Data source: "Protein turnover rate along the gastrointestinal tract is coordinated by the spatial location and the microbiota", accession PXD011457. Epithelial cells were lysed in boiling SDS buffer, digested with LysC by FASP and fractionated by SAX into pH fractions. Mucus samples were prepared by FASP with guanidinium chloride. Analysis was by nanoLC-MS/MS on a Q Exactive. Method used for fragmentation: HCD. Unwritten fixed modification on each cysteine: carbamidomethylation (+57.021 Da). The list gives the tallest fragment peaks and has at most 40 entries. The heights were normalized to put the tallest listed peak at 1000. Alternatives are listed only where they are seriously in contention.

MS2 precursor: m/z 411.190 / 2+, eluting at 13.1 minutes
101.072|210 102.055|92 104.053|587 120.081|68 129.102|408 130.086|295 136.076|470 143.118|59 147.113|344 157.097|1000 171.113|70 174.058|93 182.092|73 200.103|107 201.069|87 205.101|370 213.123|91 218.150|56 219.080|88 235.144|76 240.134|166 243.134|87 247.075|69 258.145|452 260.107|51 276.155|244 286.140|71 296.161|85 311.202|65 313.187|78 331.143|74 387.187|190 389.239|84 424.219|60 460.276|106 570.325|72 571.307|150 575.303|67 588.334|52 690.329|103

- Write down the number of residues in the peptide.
  Number of residues: 7.

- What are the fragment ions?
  {"104.053": "M immonium", "258.145": "y2-H2O", "129.102": "y1-H2O", "147.113": "y1", "130.086": "y1-NH3", "276.155": "y2", "387.187": "y3-H2O", "690.329": "y6", "102.055": "E immonium", "219.080": "a2", "286.140": "int(DGI)", "247.075": "b2", "575.303": "y5"}

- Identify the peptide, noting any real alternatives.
  1) MDGIEEK - good, 95%